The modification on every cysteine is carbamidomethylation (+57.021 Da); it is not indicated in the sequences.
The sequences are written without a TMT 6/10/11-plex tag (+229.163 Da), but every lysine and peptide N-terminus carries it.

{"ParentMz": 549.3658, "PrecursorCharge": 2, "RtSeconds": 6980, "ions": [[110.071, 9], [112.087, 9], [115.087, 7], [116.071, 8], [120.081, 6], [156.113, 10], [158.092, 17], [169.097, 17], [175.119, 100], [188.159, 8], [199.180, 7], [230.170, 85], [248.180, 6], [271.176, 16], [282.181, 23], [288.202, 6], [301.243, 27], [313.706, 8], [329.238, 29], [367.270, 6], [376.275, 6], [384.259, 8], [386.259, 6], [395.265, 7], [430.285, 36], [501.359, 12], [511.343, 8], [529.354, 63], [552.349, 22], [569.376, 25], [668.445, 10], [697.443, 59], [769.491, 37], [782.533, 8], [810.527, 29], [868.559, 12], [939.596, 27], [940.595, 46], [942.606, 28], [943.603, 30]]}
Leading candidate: VTVPALLR - secure, 99%
Modified residues: only the fixed ones; Explained intensity: 74%; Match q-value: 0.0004; From protein: N-acyl-aromatic-L-amino acid amidohydrolase (carboxylate-forming) (Acy3, Q91XE4); Location: 302-309; Species: Mus musculus; Order taken from the database: P4-A5
Assignments: 175.119 [y1], 288.202 [y2], 569.376 [y5], 668.445 [y6], 769.491 [y7], 329.238 [b1], 430.285 [b2], 529.354 [b3], 697.443 [b5], 810.527 [b6], 158.092 [y1-NH3], 271.176 [y2-NH3], 384.259 [y3-NH3], 552.349 [y5-NH3], 511.343 [b3-H2O], 301.243 [a1], 501.359 [a3], 782.533 [a6], 169.097 [internal PA], 282.181 [internal PAL], 395.265 [internal PALL], 112.087 [imm(R-NH3)], 230.170 [whole tag]

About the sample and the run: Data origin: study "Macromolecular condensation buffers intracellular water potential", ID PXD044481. Origin (species): Mus musculus. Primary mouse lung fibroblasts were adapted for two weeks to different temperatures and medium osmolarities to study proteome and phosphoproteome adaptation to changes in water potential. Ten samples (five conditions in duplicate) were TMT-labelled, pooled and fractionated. Sample conditions: material: primary lung fibroblasts; tmt channels: control, hypoosmotic, hyperosmotic, low temperature, high temperature (duplicates) mixed in one run. Peptides were produced with trypsin as the protease. MS/MS on Q Exactive, fragmentation by HCD.